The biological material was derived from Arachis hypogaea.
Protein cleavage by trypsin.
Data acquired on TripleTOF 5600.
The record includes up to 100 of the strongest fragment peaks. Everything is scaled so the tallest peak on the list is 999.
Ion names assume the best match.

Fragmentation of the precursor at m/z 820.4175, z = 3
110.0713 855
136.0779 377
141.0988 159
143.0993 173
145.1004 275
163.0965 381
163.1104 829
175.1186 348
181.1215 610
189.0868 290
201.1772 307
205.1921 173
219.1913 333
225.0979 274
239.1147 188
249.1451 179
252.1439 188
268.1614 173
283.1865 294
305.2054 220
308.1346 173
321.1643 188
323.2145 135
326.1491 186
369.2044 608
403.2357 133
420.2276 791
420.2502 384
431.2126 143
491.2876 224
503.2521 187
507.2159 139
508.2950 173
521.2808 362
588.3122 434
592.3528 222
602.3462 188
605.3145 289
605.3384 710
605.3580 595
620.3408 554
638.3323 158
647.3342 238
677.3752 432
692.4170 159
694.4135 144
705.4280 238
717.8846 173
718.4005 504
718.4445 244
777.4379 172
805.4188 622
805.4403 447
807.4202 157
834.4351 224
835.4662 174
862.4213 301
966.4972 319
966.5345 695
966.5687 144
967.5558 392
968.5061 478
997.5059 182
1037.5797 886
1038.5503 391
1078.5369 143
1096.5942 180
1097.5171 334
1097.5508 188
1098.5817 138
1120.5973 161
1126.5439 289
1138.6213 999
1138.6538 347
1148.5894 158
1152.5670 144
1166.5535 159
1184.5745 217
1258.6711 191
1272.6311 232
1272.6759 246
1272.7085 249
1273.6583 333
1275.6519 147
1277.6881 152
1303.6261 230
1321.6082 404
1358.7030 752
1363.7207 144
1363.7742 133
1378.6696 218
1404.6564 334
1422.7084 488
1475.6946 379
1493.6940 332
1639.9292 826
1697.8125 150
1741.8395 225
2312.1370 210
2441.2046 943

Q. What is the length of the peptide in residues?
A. Peptide length = 19 residues.

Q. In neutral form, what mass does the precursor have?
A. 2458.231 Da, where the mass equals 3 times (m/z − 1.00728).

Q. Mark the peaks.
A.
175.12 → y1
508.30 → y4
605.34 → y5
966.53 → y8
1037.58 → y9
1138.62 → y10
521.28 → b2
677.38 → b4
805.44 → b5
968.51 → b6
1097.55 → b7
1184.57 → b8
1321.61 → b9
1422.71 → b10
1493.69 → b11
1741.84 → b13
588.31 → y5-NH3
1120.60 → y10-H2O
1258.67 → y11-NH3
602.35 → b3-H2O
1166.55 → b8-H2O
1303.63 → b9-H2O
1404.66 → b10-H2O
1475.69 → b11-H2O
862.42 → b13-H2O²⁺
592.35 → a3
777.44 → a5
110.07 → Imm-H
136.08 → Imm-Y

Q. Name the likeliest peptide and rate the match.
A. {"(+304.21)-DTVGQYESHTAFTLPGLYR": "firm, 99%"}

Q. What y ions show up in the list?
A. y1, y4, y5, y8, y9 and y10.

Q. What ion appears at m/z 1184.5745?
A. The ion b8 gives the peak at m/z 1184.5745; it corresponds to the first 8 residues (DTVGQYES), charge 1+.

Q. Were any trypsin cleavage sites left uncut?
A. No.